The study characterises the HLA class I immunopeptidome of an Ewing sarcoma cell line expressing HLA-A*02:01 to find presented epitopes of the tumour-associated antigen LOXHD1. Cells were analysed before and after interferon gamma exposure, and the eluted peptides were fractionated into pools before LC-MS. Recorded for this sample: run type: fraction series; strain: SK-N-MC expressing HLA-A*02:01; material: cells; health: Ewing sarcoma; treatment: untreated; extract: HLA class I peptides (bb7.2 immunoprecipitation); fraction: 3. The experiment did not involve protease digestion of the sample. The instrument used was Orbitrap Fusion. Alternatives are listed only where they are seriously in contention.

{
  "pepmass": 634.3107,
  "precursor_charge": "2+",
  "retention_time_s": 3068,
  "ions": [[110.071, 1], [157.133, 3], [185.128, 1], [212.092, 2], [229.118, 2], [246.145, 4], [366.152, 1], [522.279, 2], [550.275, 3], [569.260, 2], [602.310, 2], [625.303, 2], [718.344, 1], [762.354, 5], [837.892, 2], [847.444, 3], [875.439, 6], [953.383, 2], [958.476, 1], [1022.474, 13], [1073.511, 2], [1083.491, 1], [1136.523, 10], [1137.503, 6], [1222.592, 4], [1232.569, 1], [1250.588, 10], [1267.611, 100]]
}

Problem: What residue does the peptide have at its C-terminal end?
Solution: The residue is leucine or isoleucine (L/I).

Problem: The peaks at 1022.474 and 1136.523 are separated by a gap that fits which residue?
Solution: Subtraction gives 114.049, which matches the residue mass of asparagine (N) (114.043).

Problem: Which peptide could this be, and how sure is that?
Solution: ALNNHPDIM[+15.9949]NL (confidence 0.99)

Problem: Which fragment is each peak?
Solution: 110.071 -> immonium H, 157.133 -> a(2), 185.128 -> b(2), 229.118 -> y(2)-NH3, 246.145 -> y(2), 366.152 -> int. NNH, 522.279 -> a(5), 550.275 -> b(5), 602.310 -> p-CH4SO(2+), 625.303 -> p-H2O(2+), 718.344 -> y(6), 762.354 -> b(7), 847.444 -> a(8), 875.439 -> b(8), 958.476 -> b(9)-CH4SO, 1022.474 -> b(9), 1083.491 -> y(9), 1136.523 -> b(10), 1267.611 -> p

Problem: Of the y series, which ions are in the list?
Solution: y2, y6 and y9.

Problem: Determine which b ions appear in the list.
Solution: b2, b5, b7, b8, b9 and b10.